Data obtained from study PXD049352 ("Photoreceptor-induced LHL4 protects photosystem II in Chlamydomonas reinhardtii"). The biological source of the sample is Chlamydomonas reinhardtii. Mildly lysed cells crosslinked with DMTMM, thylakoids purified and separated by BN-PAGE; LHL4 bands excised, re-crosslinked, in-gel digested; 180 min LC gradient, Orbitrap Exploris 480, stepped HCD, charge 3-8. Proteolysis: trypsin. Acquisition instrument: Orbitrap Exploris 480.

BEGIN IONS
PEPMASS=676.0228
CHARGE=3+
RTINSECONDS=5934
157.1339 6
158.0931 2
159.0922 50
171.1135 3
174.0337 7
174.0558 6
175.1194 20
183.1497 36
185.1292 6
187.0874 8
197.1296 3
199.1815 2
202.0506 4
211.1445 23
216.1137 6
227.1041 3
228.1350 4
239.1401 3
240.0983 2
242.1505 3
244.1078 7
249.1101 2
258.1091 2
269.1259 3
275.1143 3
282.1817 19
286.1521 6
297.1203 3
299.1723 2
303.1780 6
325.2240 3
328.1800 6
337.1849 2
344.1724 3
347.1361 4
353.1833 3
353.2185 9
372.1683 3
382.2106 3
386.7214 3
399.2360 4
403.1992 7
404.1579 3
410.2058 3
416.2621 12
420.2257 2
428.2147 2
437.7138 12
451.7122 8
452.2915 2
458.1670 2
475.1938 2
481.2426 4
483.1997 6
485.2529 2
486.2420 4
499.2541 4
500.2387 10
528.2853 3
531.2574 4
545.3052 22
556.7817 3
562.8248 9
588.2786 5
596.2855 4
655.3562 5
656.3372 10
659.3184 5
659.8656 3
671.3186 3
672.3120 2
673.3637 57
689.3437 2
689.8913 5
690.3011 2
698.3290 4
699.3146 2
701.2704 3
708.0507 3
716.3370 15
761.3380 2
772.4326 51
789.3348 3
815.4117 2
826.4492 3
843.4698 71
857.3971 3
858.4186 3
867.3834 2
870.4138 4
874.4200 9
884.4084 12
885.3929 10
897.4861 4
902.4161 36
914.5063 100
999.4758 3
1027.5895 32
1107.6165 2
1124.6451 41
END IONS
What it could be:
- LAW[Dioxidation]QGAGWPLAAVQELQR (confidence 0.90)
PTMs: dioxidation on W3
Precursor mass error: +1.7 ppm
Explained intensity: 82%
From protein: Photosystem I reaction center subunit III, chloroplastic (PSAF, P12356)
Taxon: Chlamydomonas reinhardtii
Observed mass: 2025.047 Da
Order taken from the database: L1-A2
Assigned peaks:
mz,ion
157.1339,a2
158.0931,y1-NH3
159.0922,immonium W
171.1135,internal AV
175.1194,y1
183.1497,internal PL-CO
185.1292,b2
211.1445,internal PL
216.1137,internal GW-CO
228.1350,internal VQ
240.0983,internal QE-H2O
242.1505,internal LQ
244.1078,internal GW
258.1091,internal QE
282.1817,internal PLA
286.1521,y2-NH3
299.1723,internal AVQ
303.1780,y2
328.1800,y5-H2O²⁺
337.1849,y5²⁺
347.1361,internal W[Dioxidation]Q
353.2185,internal PLAA
372.1683,internal GAGW
386.7214,y6²⁺
399.2360,y3-NH3
403.1992,b3
404.1579,internal W[Dioxidation]QG
416.2621,y3
428.2147,internal AVQE
475.1938,internal AW[Dioxidation]QG
499.2541,internal QELQ
531.2574,b4
545.3052,y4
562.8248,y10²⁺
588.2786,b5
655.3562,y5-H2O
656.3372,y5-NH3
659.3184,b6
673.3637,y5
698.3290,b7-H2O
699.3146,b7-NH3
716.3370,b7
772.4326,y6
826.4492,y7-NH3
843.4698,y7
874.4200,a8
884.4084,b8-H2O
885.3929,b8-NH3
897.4861,y8-NH3
902.4161,b8
914.5063,y8
999.4758,b9
1027.5895,y9
1107.6165,y10-NH3
1124.6451,y10